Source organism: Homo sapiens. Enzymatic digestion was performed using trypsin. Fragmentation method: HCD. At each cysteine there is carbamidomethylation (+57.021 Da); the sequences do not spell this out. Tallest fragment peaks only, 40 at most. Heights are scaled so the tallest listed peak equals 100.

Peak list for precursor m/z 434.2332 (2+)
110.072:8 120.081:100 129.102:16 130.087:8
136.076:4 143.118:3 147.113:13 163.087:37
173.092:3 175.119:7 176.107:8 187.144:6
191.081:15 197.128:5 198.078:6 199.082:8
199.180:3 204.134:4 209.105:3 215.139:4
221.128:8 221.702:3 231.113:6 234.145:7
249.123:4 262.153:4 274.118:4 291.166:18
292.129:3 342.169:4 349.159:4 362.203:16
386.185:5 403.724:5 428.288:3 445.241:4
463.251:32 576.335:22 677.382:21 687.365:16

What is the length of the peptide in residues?
A total of 8 residues.

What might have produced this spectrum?
[+43.0058]-FTITAGSK
How sure: 99%

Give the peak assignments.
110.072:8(none) 120.081:100(imm F) 129.102:16(y1-H2O) 130.087:8(y1-NH3)
136.076:4(none) 143.118:3(none) 147.113:13(y1) 163.087:37(a1)
173.092:3(y4-NH3²⁺) 175.119:7(none) 176.107:8(none) 187.144:6(int(TI-CO))
191.081:15(b1) 197.128:5(int(TI-H2O)) 198.078:6(none) 199.082:8(none)
199.180:3(none) 204.134:4(none) 209.105:3(none) 215.139:4(int(TI))
221.128:8(none) 221.702:3(none) 231.113:6(none) 234.145:7(y2)
249.123:4(none) 262.153:4(none) 274.118:4(b2-H2O) 291.166:18(y3)
292.129:3(b2) 342.169:4(none) 349.159:4(none) 362.203:16(y4)
386.185:5(none) 403.724:5(none) 428.288:3(none) 445.241:4(y5-H2O)
463.251:32(y5) 576.335:22(y6) 677.382:21(y7) 687.365:16(none)

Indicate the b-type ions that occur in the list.
b1 and b2.

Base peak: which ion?
m/z 120.081 is identified as imm F, representing the immonium ion of phenylalanine.

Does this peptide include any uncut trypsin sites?
The peptide contains none.

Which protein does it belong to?
Fatty acid-binding protein, liver (FABP1, P07148), residues 50 to 57.